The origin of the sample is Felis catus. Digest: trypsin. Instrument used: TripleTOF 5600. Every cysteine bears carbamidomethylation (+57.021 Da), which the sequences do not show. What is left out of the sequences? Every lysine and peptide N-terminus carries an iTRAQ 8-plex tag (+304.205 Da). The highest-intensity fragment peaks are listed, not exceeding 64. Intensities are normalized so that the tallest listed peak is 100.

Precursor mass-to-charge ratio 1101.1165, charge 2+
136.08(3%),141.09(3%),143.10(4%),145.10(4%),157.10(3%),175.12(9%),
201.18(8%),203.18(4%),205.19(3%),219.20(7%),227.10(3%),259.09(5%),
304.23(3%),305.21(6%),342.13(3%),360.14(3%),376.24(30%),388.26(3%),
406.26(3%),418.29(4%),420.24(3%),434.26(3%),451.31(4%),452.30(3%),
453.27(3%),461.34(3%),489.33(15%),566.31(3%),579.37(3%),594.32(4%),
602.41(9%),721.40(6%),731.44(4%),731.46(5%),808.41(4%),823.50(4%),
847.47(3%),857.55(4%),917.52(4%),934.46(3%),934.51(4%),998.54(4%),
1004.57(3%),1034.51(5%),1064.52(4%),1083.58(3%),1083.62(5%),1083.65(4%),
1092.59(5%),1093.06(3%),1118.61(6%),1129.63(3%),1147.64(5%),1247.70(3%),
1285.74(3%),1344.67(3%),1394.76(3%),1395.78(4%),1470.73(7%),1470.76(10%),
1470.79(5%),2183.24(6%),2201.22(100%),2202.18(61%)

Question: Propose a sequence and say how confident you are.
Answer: ALLEGESNPEILILTER (prob. 99%)

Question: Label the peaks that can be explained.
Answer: 2201.22 precursor | 376.24 b(1) | 489.33 b(2) | 175.12 y(1) | 602.41 b(3) | 1118.61 b(8) | 1470.79 y(13) | 731.46 b(4) | 1092.59 precursor-NH3^2+ | 917.52 b(6) | 1083.65 y(9) | 857.55 y(7) | 453.27 PEIL internal | 1004.57 b(7) | 461.34 a(2)

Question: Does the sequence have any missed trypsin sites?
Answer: Zero missed sites.

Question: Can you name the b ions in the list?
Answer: b1, b2, b3, b4, b6, b7 and b8.

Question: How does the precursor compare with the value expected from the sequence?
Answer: Referenced to the computed m/z of 1101.1202, the error is -3.3 ppm.